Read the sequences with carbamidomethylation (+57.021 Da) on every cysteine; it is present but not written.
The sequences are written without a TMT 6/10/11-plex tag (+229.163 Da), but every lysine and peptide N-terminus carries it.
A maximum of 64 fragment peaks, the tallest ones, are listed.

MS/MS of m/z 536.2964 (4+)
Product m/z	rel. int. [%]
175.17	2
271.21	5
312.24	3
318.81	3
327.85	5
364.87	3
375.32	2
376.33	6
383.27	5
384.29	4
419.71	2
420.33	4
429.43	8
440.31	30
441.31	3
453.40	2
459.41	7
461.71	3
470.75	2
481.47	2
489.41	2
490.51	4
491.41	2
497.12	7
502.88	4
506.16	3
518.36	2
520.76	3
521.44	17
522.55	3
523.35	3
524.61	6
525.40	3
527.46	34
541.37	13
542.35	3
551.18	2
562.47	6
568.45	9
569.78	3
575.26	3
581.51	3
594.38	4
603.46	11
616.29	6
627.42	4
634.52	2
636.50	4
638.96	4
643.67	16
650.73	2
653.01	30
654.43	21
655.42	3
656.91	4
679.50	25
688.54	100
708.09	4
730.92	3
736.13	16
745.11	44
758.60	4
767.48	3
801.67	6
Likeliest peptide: IFHTEFGSGVAILTGAHR
Estimated probability: 99%
Lower-ranked matches: none in contention
Monoisotopic mass: 2141.1585 Da
Precursor error: -0.9 ppm
Bonds covered: 12 of 17
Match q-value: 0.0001
From protein: Vacuolar protein sorting-associated protein 16 homolog (VPS16, Q9H269)
Protein positions: 135-152
Measured neutral mass: 2141.156 Da
Order not shown by the fragments: I1-F2, T4-E5, F6-G9
Fragment ions: y1 175.17; y2 312.24; y3 383.27; y4 440.31; y4 13C 441.31; b2 490.51; y5 541.37; y5 13C 542.35; b9^2+ 603.46; b3 627.42; y13^2+ 643.67; b10^2+ 653.01; y6 654.43; y6 13C 655.42; b11-H2O^2+ 679.50; b11^2+ 688.54; b12-H2O^2+ 736.13; b12^2+ 745.11; y7 767.48

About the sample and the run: The material is from Homo sapiens. Digestion protease: trypsin. Instrument: Orbitrap Fusion Lumos; fragmentation: CID. Low-resolution MS/MS; allow 0.5 m/z on fragment masses.